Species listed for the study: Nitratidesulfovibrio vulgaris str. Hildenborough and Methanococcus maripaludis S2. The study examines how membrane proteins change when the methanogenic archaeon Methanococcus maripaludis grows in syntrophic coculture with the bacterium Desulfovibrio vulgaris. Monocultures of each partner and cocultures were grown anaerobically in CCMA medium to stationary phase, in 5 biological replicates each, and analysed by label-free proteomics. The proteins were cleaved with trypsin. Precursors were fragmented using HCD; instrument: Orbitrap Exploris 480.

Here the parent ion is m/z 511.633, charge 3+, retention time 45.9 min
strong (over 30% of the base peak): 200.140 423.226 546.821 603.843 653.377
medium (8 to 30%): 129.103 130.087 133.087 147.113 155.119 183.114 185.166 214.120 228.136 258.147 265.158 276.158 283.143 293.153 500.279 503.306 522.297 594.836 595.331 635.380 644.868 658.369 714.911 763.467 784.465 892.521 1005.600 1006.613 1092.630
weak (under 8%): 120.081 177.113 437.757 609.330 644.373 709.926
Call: NLVNSIEKLVFEK
Confidence: 0.50
Also possible: NIVNSIEKLVFEK, probability 0.50
Annotated peaks, assuming the first:
mz,ion
147.113,y1
276.158,y2
423.226,y3
522.297,y4
635.380,y5
763.467,y6
892.521,y7
1005.600,y8
503.306,y8(2+)
1092.630,y9
546.821,y9(2+)
603.843,y10(2+)
653.377,y11(2+)
709.926,y12(2+)
228.136,b2
129.103,y1-H2O
130.087,y1-NH3
258.147,y2-H2O
437.757,y7-H2O(2+)
594.836,y10-H2O(2+)
595.331,y10-NH3(2+)
644.373,y11-H2O(2+)
644.868,y11-NH3(2+)
200.140,a2
214.120,VN internal
120.081,immonium F